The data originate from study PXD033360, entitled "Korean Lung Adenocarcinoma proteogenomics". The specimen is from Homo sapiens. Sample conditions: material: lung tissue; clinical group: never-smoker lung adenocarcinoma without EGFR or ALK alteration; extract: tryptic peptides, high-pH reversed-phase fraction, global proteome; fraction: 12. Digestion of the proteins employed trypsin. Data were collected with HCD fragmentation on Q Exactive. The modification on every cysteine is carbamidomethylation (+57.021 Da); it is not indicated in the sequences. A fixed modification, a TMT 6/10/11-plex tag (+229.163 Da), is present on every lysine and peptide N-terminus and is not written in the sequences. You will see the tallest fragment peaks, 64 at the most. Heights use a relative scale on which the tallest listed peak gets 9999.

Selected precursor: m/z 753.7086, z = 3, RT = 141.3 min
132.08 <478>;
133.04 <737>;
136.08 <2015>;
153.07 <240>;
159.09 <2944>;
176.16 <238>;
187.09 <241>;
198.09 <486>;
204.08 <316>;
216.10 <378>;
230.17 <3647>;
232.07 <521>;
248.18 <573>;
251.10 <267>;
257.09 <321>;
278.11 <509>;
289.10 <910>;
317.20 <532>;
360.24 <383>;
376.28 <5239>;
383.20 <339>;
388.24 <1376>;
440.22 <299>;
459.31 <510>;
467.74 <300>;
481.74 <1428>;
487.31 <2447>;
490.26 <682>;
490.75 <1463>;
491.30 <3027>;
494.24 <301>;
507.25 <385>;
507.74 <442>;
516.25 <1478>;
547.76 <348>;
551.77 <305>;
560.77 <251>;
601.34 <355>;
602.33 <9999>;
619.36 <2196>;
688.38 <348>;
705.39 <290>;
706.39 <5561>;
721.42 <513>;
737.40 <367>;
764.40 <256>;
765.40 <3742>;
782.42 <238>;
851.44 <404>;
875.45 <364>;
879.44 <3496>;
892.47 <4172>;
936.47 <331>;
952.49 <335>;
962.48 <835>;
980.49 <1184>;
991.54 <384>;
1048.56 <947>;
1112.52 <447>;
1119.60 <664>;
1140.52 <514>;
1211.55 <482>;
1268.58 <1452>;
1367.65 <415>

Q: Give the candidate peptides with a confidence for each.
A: SAVDYNTCAGVWSQDK
Probability correct: 99%

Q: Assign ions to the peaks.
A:
m/z 376.28: y1
m/z 491.30: y2
m/z 619.36: y3
m/z 706.39: y4
m/z 892.47: y5
m/z 991.54: y6
m/z 1048.56: y7
m/z 1119.60: y8
m/z 317.20: b1
m/z 388.24: b2
m/z 487.31: b3
m/z 602.33: b4
m/z 765.40: b5
m/z 879.44: b6
m/z 980.49: b7
m/z 1140.52: b8
m/z 1211.55: b9
m/z 1268.58: b10
m/z 1367.65: b11
m/z 688.38: y4-18
m/z 875.45: y5-17
m/z 962.48: b7-18
m/z 360.24: a2
m/z 459.31: a3
m/z 737.40: a5
m/z 851.44: a6
m/z 952.49: a7
m/z 1112.52: a8
m/z 198.09: internal NT-18
m/z 204.08: internal CA-28
m/z 216.10: internal NT
m/z 232.07: internal CA
m/z 278.11: internal YN
m/z 289.10: internal CAG
m/z 133.04: imm. C(cam)
m/z 136.08: imm. Y
m/z 159.09: imm. W
m/z 230.17: whole tag

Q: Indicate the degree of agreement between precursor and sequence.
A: Theory gives m/z 753.7087; the error is then -0.2 ppm.